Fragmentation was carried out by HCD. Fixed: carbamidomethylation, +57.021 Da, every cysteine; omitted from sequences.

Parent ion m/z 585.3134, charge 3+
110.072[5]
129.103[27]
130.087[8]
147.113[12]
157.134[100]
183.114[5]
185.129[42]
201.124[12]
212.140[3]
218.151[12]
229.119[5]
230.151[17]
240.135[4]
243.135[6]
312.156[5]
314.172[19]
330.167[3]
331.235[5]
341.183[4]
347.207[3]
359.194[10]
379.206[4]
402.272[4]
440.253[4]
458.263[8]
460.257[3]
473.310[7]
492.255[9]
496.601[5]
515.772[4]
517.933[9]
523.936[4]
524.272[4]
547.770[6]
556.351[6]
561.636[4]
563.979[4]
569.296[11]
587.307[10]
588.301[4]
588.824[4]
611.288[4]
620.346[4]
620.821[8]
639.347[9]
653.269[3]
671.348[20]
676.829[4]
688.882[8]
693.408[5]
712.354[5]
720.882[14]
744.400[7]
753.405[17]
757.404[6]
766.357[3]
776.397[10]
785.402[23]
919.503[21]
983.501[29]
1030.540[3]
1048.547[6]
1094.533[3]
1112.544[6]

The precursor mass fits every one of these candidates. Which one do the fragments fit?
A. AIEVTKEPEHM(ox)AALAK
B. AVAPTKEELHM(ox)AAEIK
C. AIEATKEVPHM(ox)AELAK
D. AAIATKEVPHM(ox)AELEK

Option: A; peptide: AIEVTKEPEHM(ox)AALAK.

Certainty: 99%
Assignments: 157.134 is a2+; 185.129 is b2+; 983.501 is y9+; 129.103 is y1-H2O+; 785.402 is y14++; 919.503 is y9-CH4SO+; 671.348 is y12++; 314.172 is b3+; 753.405 is y14-CH4SO++; 230.151 is int TK; 720.882 is y13++; 218.151 is y2+; 147.113 is y1+; 201.124 is y2-NH3+; 776.397 is y14-H2O++; 359.194 is int TKE; 639.347 is y12-CH4SO++; 492.255 is y9++; 458.263 is int EVTK; 620.821 is y11++; 130.087 is y1-NH3+; 688.882 is y13-CH4SO++; 473.310 is y5+; 547.770 is y10-H2O++; 1112.544 is y10+; 243.135 is int IE; 556.351 is y6-CH4SO+; 1048.547 is y10-CH4SO+; 757.404 is y7+; 110.072 is immonium H; 331.235 is y3+; 229.119 is int EV; 693.408 is y7-CH4SO+; 312.156 is int EVT-H2O; 712.354 is b13++; 588.824 is y11-CH4SO++; 524.272 is y14+++ iso1; 676.829 is b12++; 379.206 is y7++; 563.979 is parent-CH4SO+++; 402.272 is y4+; 523.936 is y14+++; 620.346 is y6+; 341.183 is int TKE-H2O; 561.636 is y15+++; 347.207 is y7-CH4SO++; 460.257 is y9-CH4SO++; 212.140 is int TK-H2O; 330.167 is int EVT; 653.269 is int PEHM(ox)AA; 1094.533 is y10-H2O+